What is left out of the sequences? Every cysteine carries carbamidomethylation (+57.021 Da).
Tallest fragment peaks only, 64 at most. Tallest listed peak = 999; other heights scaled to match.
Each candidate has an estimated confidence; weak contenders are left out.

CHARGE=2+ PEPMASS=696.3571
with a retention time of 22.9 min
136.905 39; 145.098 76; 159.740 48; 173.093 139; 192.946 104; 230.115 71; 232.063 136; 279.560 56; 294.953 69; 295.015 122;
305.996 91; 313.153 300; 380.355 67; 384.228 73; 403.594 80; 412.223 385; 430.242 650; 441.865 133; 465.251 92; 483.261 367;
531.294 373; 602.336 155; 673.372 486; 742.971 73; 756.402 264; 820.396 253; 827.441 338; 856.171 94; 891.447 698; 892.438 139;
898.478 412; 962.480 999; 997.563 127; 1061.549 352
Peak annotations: 430.24 (y4); 531.29 (y5); 602.34 (y6); 673.37 (y7); 820.40 (y8); 891.45 (y9); 1061.55 (y11); 173.09 (b2); 230.12 (b3); 962.48 (b11); 756.40 (y8-CH4SO); 827.44 (y9-CH4SO); 898.48 (y10-CH4SO); 313.15 (b4-H2O); 412.22 (b5-H2O); 483.26 (b6-H2O); 145.10 (a2)
Call: TAGTVAAM(ox)AATPSAR (confidence 99%)
Modified residues: oxidation on M8 | Molecular formula: C56H98N18O21S | Calculated monoisotopic mass: 1390.6875 Da | Intensity explained: 80% | Residues the ladder does not order: T1-A2, V5-A6, P12-R15

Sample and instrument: Source organism: Homo sapiens. Frag. method: HCD.